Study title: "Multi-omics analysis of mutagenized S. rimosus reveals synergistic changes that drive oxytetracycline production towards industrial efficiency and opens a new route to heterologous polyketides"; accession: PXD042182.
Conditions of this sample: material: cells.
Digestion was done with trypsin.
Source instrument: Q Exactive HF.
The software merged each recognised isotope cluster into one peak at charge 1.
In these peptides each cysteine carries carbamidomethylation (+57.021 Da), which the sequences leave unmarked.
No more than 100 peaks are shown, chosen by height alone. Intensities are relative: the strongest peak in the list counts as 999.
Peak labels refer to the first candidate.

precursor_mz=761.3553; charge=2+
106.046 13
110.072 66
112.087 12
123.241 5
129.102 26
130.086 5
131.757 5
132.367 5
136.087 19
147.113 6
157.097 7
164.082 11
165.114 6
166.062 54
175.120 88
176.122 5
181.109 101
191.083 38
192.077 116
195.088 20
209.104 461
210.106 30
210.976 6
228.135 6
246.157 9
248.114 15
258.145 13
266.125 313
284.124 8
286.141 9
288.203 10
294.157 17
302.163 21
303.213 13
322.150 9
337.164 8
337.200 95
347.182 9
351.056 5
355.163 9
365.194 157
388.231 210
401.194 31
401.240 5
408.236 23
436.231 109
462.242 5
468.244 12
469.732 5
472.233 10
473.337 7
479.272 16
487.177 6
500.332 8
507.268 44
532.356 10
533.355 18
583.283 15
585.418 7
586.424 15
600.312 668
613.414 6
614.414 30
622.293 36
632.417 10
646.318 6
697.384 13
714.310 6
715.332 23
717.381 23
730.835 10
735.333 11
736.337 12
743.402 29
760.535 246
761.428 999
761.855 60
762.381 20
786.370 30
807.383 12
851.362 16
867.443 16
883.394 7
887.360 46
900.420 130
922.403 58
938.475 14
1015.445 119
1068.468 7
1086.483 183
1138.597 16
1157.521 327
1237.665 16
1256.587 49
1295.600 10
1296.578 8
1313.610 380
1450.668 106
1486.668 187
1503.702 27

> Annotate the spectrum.
mz,ion
175.120,y1 +R
246.157,y2 +A
388.231,y4 +AA
600.312,y6 +PD
715.332,y7 +D
786.370,y8 +A
900.420,y9 +N
1015.445,y10 +D
1086.483,y11 +A
1157.521,y12 +A
1256.587,y13 +V
1313.610,y14 +G
1450.668,y15 +H
209.104,b2 +AH
266.125,b3 +G
365.194,b4 +V
436.231,b5 +A
507.268,b6 +A
622.293,b7 +D
736.337,b8 +N
807.383,b9 +A
922.403,b10 +D
583.283,y6-NH3
883.394,y9-NH3
1068.468,y11-H2O
1295.600,y14-H2O
1296.578,y14-NH3
248.114,b3-H2O
347.182,b4-H2O
181.109,a2
337.200,a4
408.236,a5
479.272,a6
129.102,GV-CO internal
157.097,GV internal
195.088,HG internal
228.135,GVA internal
284.124,ADP internal
294.157,HGV internal
355.163,PDAA internal
110.072,imm H
112.087,imm R-NH3
176.122,y1 iso1
210.106,b2 iso1

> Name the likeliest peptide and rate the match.
AHGVAADNADPDAAAR (confidence 0.99)